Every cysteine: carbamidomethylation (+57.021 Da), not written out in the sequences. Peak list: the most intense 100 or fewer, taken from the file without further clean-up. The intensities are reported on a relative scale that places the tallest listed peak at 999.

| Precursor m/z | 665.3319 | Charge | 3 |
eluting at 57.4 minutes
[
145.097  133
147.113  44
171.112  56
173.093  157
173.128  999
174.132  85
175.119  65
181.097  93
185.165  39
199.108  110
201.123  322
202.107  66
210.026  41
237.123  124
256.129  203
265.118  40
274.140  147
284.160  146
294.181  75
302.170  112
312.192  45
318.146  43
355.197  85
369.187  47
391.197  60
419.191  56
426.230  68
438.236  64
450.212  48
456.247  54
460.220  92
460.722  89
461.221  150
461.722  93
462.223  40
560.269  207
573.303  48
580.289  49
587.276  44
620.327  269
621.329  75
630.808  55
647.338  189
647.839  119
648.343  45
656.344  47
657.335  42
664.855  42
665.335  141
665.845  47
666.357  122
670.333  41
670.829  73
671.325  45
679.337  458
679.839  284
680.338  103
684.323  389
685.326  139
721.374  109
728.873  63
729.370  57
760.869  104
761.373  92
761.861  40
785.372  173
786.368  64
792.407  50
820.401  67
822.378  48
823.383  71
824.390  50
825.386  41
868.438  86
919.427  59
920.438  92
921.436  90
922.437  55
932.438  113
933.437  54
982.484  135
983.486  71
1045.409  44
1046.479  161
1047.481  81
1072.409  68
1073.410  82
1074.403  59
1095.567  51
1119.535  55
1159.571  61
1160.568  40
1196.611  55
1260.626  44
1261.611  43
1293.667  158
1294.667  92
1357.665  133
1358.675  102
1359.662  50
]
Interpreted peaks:
  145.097 TA-CO internal
  171.112 PT-CO internal
  173.093 TA internal
  173.128 a2
  174.132 a2 M+1
  175.119 y1
  181.097 PT-H2O internal
  199.108 PT internal
  201.123 b2
  237.123 TY-CO internal
  256.129 TAT-H2O internal
  265.118 TY internal
  274.140 TAT internal
  284.160 b3-H2O
  294.181 PTL-H2O internal
  302.170 b3
  312.192 PTL internal
  355.197 b4-H2O
  450.212 y3
  456.247 b5-H2O
  460.220 NFTP internal
  573.303 PTLNF internal
  580.289 y9++
  587.276 y4
  620.327 y5-CH4SO
  621.329 y5-CH4SO M+1
  630.808 y10++
  647.338 y11-CH4SO++
  647.839 y11-CH4SO++ M+1
  648.343 y11-CH4SO++ M+2
  665.335 parent+++
  670.333 y11-H2O++
  670.829 y11-NH3++
  671.325 y11-NH3++ M+1
  679.337 y11++
  679.839 y11++ M+1
  680.338 y11++ M+2
  684.323 y5
  685.326 y5 M+1
  721.374 y6-CH4SO
  728.873 y12-CH4SO++
  729.370 y12-CH4SO++ M+1
  760.869 y12++
  761.373 y12++ M+1
  785.372 y6
  868.438 y7-CH4SO
  932.438 y7
  933.437 y7 M+1
  982.484 y8-CH4SO
  983.486 y8-CH4SO M+1
  1046.479 y8
  1047.481 y8 M+1
  1095.567 y9-CH4SO
  1159.571 y9
  1160.568 y9 M+1
  1196.611 y10-CH4SO
  1260.626 y10
  1293.667 y11-CH4SO
  1294.667 y11-CH4SO M+1
  1357.665 y11
  1358.675 y11 M+1
Interpretation: SITATYPTLNFTPHQM[Oxidation]R (99%)
Elemental formula: C88H136N24O27S | Mass error: +0.6 ppm | Intensity explained: 75% | Bonds covered: 13 of 16 | Precursor neutral mass: 1992.974 Da

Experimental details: Species: Ectocarpus siliculosus. The sample: strain: Ec32; material: histones from isolated nuclei; extract: acid-extracted histones, SDS-PAGE gel band, protease digest. Proteolysis: trypsin. Instrument used: Q Exactive HF-X. Fragmentation used: HCD.